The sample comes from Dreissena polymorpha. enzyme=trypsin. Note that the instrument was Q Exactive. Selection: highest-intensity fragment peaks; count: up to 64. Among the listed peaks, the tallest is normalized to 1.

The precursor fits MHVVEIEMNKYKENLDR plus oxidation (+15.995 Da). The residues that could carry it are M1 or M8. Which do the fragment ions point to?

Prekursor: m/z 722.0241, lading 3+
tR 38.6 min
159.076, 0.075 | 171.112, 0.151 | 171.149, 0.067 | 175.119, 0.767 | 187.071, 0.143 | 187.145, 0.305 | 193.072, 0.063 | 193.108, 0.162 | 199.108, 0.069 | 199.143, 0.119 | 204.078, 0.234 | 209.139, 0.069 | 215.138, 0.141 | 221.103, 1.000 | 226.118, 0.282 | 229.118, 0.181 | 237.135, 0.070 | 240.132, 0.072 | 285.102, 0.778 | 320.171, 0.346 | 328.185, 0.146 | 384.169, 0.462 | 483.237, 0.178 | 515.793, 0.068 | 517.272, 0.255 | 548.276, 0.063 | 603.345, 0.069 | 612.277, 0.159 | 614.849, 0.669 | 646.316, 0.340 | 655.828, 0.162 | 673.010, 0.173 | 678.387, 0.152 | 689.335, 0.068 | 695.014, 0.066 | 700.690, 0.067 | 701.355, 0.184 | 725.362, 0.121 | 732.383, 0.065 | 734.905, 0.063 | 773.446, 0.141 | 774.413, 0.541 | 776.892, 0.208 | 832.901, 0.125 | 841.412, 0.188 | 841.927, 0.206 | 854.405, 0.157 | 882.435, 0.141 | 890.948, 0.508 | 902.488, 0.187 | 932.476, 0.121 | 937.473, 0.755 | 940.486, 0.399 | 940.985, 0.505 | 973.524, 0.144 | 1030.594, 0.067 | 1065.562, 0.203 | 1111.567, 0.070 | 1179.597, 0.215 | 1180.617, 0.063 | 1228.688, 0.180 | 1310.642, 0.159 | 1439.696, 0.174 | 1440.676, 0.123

The site is M1: M(ox)HVVEIEMNKYKENLDR. What is seen for b2 at 285.102, b3 at 384.169 and y14++ at 890.948 fits M1 and does not fit M8.

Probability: 0.99
Ions assigned: {"175.119": "y1", "517.272": "y4", "646.316": "y5", "774.413": "y6", "937.473": "y7", "1065.562": "y8", "1179.597": "y9", "1310.642": "y10", "655.828": "y10++", "1439.696": "y11", "776.892": "y12++", "841.412": "y13++", "890.948": "y14++", "940.486": "y15++", "673.010": "y16+++", "285.102": "b2", "384.169": "b3", "483.237": "b4", "612.277": "b5", "725.362": "b6", "854.405": "b7", "832.901": "y13-NH3++", "882.435": "y14-NH3++", "221.103": "b2-CH4SO", "320.171": "b3-CH4SO", "700.690": "prec-CH4SO+++", "171.149": "VV-CO internal", "199.143": "VV internal", "209.139": "HV-CO internal", "229.118": "VE internal", "237.135": "HV internal", "328.185": "VVE internal", "940.985": "y15++ M+1"}